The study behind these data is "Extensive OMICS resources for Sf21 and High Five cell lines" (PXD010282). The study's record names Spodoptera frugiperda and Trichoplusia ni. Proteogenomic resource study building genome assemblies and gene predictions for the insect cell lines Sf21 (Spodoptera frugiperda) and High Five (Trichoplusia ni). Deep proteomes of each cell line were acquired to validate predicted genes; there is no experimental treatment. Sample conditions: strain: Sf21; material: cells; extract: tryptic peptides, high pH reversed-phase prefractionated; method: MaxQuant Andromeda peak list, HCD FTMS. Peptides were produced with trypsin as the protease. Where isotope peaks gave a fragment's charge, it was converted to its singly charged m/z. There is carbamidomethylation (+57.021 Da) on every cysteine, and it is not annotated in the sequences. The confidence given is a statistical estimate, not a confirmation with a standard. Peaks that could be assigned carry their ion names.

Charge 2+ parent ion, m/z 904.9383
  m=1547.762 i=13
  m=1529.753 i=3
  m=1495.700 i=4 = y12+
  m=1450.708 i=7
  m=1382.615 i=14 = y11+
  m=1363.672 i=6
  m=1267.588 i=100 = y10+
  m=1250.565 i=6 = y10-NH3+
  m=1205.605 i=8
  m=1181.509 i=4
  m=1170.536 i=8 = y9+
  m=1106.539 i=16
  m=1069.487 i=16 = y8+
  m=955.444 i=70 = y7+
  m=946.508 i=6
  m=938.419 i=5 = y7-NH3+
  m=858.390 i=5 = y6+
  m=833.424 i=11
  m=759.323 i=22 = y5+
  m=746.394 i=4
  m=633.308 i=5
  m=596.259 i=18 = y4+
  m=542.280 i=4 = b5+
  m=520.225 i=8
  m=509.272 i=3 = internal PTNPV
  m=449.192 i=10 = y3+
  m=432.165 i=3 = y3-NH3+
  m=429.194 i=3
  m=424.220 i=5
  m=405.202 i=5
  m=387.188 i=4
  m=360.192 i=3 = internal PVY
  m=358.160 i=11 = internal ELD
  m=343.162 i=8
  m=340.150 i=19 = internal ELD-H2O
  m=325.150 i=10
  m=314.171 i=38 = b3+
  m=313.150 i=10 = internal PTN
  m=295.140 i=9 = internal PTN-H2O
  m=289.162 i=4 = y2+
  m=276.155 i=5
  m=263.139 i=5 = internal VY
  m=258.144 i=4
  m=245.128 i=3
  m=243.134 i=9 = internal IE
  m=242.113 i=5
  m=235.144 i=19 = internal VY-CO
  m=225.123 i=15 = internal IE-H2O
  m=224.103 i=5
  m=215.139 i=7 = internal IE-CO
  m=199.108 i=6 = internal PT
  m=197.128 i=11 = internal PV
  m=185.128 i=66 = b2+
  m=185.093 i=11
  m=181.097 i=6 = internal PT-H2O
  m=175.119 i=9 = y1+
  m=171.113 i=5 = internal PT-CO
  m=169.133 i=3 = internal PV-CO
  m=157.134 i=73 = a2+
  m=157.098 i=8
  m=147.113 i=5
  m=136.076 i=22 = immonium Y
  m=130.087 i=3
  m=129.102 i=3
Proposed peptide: AIELDPTNPVYFCNR
Confidence: firm
Modified residues: only the fixed ones; Elemental formula: C80H121N21O25S; Source protein: SFRICE_036626 (LOC118277932, A0A2H1WII2); Species: Spodoptera frugiperda; Stretches of unproven order: A1-I2